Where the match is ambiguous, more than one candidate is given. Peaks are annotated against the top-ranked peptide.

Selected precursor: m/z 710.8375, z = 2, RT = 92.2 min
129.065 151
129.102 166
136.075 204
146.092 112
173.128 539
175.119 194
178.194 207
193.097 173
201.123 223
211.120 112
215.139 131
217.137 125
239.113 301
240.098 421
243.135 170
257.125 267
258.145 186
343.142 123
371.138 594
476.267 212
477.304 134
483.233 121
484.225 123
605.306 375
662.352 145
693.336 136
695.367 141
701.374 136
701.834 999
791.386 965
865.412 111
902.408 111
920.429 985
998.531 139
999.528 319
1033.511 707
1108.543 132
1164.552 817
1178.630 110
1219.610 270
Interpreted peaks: 175.119 y1, 476.267 y4, 605.306 y5, 791.386 y6, 920.429 y7, 1033.511 y8, 1164.552 y9, 257.125 b2, 239.113 b2-H2O, 240.098 b2-NH3, 371.138 b3-NH3, 483.233 b4-H2O, 484.225 b4-NH3, 701.834 precursor-H2O^2, 215.139 internal LE-CO, 243.135 internal LE
Potential peptides:
#1 QQMLEWEMAVR | 99%
Modifications: none
Chemical formula: C61H97N17O18S2
Calculated monoisotopic mass: 1419.6639 Da
Mass error: -2.4 ppm
Matched intensity: 64%
Cleavages seen: 7 of 10
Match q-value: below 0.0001
Source protein: Spectrin beta chain, non-erythrocytic 2 (SPTBN2, O15020)
Residues: 1425-1435
Species: Homo sapiens
Residues the ladder does not order: M8-V10

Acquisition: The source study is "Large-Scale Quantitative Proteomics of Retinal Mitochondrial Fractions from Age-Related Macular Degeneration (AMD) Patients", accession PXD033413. In terms of species, the sample is from Homo sapiens. Recorded for this sample: material: retinal pigment epithelium, organelle-enriched fraction; clinical group: no AMD (Minnesota Grading System stage 1). Enzyme: trypsin. The instrument in this experiment was Orbitrap Fusion Lumos.